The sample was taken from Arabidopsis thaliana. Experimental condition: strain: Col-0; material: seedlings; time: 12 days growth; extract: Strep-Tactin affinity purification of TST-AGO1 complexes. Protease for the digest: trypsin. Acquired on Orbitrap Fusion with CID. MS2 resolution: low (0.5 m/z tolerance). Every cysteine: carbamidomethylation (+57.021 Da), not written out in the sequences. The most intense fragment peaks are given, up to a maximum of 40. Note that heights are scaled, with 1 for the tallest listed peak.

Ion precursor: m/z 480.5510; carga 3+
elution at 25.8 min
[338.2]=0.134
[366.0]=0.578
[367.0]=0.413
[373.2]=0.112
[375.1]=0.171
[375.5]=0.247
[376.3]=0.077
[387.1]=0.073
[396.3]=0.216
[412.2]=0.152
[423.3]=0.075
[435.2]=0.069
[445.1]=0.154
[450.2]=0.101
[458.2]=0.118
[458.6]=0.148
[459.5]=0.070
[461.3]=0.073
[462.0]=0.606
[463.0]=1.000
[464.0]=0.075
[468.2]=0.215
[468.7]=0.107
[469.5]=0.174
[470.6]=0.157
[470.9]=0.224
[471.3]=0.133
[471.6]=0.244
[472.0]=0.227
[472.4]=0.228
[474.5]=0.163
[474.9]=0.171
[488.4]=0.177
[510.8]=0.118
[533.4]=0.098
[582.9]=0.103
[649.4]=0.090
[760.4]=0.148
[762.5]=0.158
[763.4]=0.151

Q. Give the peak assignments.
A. 375.1 is y3 +AER | 488.4 is y4 +I | 366.0 is y6²⁺ +NE | 582.9 is y9²⁺ +NRY | 412.2 is b6²⁺ | 533.4 is b8²⁺ +EI | 471.3 is y4-NH3 | 373.2 is b3-NH3 | 474.9 is precursor-H2O³⁺

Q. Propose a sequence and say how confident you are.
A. CDNRYNEIAER - 0.95

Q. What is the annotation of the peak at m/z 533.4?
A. The peak at m/z 533.4 is b8²⁺: the first 8 residues (CDNRYNEI), charge 2+.

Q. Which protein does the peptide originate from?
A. Calcium-binding EF hand family protein (AN1_LOCUS2300, A0A654ECX6), residues 669 to 679 (other genes whose proteins hold it: 4).

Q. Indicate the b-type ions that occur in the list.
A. b6 and b8.